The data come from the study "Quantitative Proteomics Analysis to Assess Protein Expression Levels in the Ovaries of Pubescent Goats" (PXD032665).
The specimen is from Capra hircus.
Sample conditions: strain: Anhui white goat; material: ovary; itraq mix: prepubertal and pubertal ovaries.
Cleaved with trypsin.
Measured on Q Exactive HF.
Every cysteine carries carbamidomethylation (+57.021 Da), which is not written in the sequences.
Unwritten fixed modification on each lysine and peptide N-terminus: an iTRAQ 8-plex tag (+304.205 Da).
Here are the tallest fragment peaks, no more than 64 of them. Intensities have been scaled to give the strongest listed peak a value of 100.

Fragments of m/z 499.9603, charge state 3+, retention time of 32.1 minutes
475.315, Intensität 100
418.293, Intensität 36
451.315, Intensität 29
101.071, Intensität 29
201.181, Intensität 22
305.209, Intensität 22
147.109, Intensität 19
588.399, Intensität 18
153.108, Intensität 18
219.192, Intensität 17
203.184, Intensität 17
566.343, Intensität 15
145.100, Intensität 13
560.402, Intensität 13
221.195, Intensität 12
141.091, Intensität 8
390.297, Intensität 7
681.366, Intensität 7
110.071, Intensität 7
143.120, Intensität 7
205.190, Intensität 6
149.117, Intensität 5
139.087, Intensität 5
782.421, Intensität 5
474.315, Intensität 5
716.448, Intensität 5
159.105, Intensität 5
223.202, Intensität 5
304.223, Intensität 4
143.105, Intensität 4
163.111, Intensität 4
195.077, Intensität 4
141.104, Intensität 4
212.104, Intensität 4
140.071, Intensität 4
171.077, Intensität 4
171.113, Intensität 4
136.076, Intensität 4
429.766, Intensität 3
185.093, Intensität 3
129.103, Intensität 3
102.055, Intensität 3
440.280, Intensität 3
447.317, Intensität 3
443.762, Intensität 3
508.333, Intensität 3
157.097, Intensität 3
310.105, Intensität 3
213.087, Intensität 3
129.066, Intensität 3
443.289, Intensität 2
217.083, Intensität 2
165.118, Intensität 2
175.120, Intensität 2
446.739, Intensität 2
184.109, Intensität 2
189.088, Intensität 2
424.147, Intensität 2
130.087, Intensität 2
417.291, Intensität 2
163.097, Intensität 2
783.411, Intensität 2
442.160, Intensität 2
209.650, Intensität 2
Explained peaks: 101.071 [imm(Q)]; 171.113 [internal GI]; 217.083 [internal TD]; 305.209 [whole tag]; 390.297 [a1+]; 418.293 [b1+]; 446.739 [y5-H2O++]; 447.317 [a2+]; 451.315 [y1+]; 475.315 [b2+]; 560.402 [a3+]; 566.343 [y2+]; 588.399 [b3+]; 681.366 [y3+]; 782.421 [y4+]
Peptide call: LGIQTDDK 99%
Molecular formula: C51[13C]14H112N16[15N]2O21 | Error: -4.6 ppm | Share of listed intensity explained: 52% | Neutral mass: 1496.859 Da | Order taken from the database: none